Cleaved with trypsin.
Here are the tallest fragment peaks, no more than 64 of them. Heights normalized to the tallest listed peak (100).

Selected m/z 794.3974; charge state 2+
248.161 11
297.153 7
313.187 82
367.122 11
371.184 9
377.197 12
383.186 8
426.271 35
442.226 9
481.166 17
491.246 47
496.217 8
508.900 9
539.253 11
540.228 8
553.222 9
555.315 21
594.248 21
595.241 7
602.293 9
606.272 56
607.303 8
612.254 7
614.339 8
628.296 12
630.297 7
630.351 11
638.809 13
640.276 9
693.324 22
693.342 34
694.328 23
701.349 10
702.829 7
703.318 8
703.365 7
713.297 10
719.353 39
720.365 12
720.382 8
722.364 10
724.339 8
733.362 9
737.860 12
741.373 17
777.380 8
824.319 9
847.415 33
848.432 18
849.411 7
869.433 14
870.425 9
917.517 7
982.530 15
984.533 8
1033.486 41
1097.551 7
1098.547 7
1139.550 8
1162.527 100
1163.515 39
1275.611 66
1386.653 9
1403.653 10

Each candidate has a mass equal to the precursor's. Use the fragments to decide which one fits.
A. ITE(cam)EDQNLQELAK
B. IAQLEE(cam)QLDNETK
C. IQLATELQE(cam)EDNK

Final answer: B, IAQLEE(cam)QLDNETK.

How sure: high, 90%
Peaks accounted for:
1162.527: y9
313.187: b3
1275.611: y10
606.272: y5
491.246: y4
1033.486: y8
719.353: y6
426.271: b4
847.415: y7
693.324: y11-H2O(2+)
555.315: b5
741.373: b6
982.530: b8
869.433: b7
737.860: y12(2+)
377.197: y3
248.161: y2
701.349: y6-H2O
1403.653: y11
1386.653: y11-NH3
724.339: b6-NH3
1098.547: b9 isotope
1097.551: b9